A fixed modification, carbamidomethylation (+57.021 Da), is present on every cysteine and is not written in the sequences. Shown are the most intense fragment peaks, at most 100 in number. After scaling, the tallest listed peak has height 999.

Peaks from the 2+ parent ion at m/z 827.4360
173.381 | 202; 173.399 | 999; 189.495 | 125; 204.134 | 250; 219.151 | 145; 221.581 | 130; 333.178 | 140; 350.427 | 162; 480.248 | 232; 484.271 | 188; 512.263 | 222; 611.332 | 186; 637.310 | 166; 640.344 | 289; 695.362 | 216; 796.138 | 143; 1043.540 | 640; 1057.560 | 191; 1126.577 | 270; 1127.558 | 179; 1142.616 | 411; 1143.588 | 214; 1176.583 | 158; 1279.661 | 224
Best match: VFQHVTLSYVFEGK [probable]
Mods: none
Precursor mass error: +0.7 ppm
Bond coverage: 6 of 13
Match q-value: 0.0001
Species: Ferrimicrobium acidiphilum
Observed mass: 1652.857 Da
Residues whose order the peaks leave open: V1-Q3, T6-V10, G13-K14
Ions assigned:
m/z 204.134: y(2)
m/z 333.178: y(3)
m/z 480.248: y(4)
m/z 1043.540: y(9)
m/z 1142.616: y(10)
m/z 1279.661: y(11)
m/z 640.344: y(11)^2+
m/z 512.263: b(4)
m/z 611.332: b(5)
m/z 695.362: b(6)-NH3
m/z 1057.560: b(9)-H2O
m/z 219.151: a(2)
m/z 484.271: a(4)

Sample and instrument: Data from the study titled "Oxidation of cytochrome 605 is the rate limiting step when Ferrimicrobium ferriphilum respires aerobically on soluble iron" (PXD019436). The sample was obtained from Ferrimicrobium acidiphilum DSM 19497. Sample conditions: run type: fraction series; strain: DSM 19497; material: cells; fraction: basic reverse phase fraction 04. Digested with trypsin. Acquisition details: instrument Orbitrap Fusion, fragmentation HCD.